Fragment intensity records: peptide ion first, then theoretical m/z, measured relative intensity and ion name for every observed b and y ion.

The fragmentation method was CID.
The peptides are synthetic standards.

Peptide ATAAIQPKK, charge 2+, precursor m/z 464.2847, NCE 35
147.113,12 (y1);
173.092,23 (b2);
244.129,12 (b3);
275.208,4 (y2);
307.205,6 (y5++);
315.166,27 (b4);
342.724,8 (y6++);
372.261,58 (y3);
378.242,100 (y7++);
391.232,2 (b8++);
428.250,65 (b5);
500.319,27 (y4);
556.309,25 (b6);
613.403,71 (y5);
653.362,2 (b7);
684.440,58 (y6);
755.477,92 (y7);
781.457,19 (b8)

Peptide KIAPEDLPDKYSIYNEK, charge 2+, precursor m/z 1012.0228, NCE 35
313.223,4 (b3);
390.198,7 (y3);
539.319,5 (b5);
553.262,18 (y4);
554.306,4 (b10++);
628.812,2 (y10++);
654.346,43 (b6);
666.346,5 (y5);
685.354,6 (y11++);
735.896,3 (b13++);
742.867,7 (y12++);
753.378,18 (y6);
767.430,30 (b7);
807.388,3 (y13++);
817.427,5 (b14++);
855.915,100 (y14++);
864.483,2 (b8);
874.449,9 (b15++);
891.433,87 (y15++);
916.441,19 (y7);
938.970,30 (b16++);
947.975,61 (y16++);
979.509,32 (b9);
1044.536,38 (y8);
1107.604,7 (b10);
1159.563,6 (y9);
1256.616,75 (y10);
1270.668,8 (b11);
1357.700,5 (b12);
1369.700,69 (y11);
1470.784,19 (b13);
1484.727,13 (y12);
1613.769,2 (y13);
1633.847,12 (b14);
1710.822,34 (y14);
1747.890,2 (b15);
1781.859,5 (y15)

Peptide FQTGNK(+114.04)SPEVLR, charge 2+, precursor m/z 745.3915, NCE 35
276.134,15 (b2);
288.203,15 (y2);
377.182,10 (b3);
387.271,11 (y3);
434.203,2 (b4);
439.212,1 (b7++);
487.738,4 (b8++);
516.314,8 (y4);
528.793,5 (y8++);
548.246,3 (b5);
552.259,2 (b9++);
557.304,4 (y9++);
601.794,11 (b10++);
607.828,100 (y10++);
613.367,94 (y5);
658.336,3 (b11++);
671.857,4 (y11++);
700.399,94 (y6);
790.384,26 (b6);
877.416,33 (b7);
942.537,21 (y7);
974.469,1 (b8);
1056.580,11 (y8);
1103.512,8 (b9);
1113.601,43 (y9);
1202.580,9 (b10);
1214.649,46 (y10);
1315.664,11 (b11)

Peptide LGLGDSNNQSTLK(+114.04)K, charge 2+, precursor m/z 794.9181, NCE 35
284.197,3 (b3);
341.218,5 (b4);
389.251,47 (y2);
456.245,33 (b5);
466.762,3 (y7++);
502.335,26 (y3);
523.783,5 (y8++);
543.277,5 (b6);
567.299,12 (y9++);
603.382,39 (y4);
624.813,12 (y10++);
653.323,68 (y11++);
657.320,13 (b7);
690.414,79 (y5);
709.865,100 (y12++);
721.865,26 (b13++);
738.376,93 (y13++);
771.363,15 (b8);
818.473,26 (y6);
899.422,21 (b9);
932.516,39 (y7);
986.454,9 (b10);
1046.559,25 (y8);
1087.501,10 (b11);
1133.591,81 (y9);
1200.585,12 (b12);
1248.618,17 (y10);
1305.639,22 (y11);
1442.723,27 (b13)

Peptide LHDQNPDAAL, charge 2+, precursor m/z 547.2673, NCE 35
203.139,7 (y2);
274.176,2 (y3);
446.201,13 (b8++);
481.720,100 (b9++);
486.256,13 (y5);
490.725,3 (y9++);
494.236,2 (b4);
600.299,2 (y6);
608.279,14 (b5);
820.358,3 (b7);
843.384,1 (y8);
891.396,19 (b8);
962.433,9 (b9)

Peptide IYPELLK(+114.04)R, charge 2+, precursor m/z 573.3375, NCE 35
277.155,4 (b2);
417.257,2 (y2);
435.264,100 (y6++);
516.795,4 (y7++);
530.341,2 (y3);
616.334,1 (b5);
643.425,2 (y4);
729.418,1 (b6);
772.468,1 (y5);
869.520,20 (y6);
971.556,1 (b7)

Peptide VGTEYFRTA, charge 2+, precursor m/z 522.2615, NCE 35
157.097,2 (b2);
191.103,11 (y2);
258.145,9 (b3);
329.171,4 (y5++);
347.204,24 (y3);
387.187,17 (b4);
393.693,4 (y6++);
427.214,9 (b7++);
444.217,52 (y7++);
472.727,9 (y8++);
477.738,89 (b8++);
494.272,80 (y4);
550.251,11 (b5);
657.336,100 (y5);
697.319,9 (b6);
786.378,30 (y6);
853.420,22 (b7);
887.426,15 (y7);
944.447,20 (y8)

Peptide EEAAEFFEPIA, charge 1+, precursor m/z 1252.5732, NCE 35
530.209,4 (b5);
576.303,2 (y5);
677.278,9 (b6);
723.371,3 (y6);
824.346,25 (b7);
852.414,2 (y7);
923.451,2 (y8);
953.389,100 (b8);
994.488,2 (y9);
1050.442,4 (b9);
1163.526,38 (b10)

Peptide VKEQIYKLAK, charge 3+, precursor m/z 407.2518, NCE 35
147.113,6 (y1);
218.150,6 (y2);
228.171,12 (b2);
299.682,3 (b5++);
311.700,9 (y5++);
331.234,15 (y3);
357.213,9 (b3);
368.242,12 (y6++);
381.213,6 (b6++);
432.271,9 (y7++);
459.329,18 (y4);
485.272,12 (b4);
496.792,100 (y8++);
501.803,18 (b8++);
537.321,21 (b9++);
560.840,97 (y9++);
598.356,9 (b5);
622.392,27 (y5);
735.476,9 (y6);
761.419,3 (b6)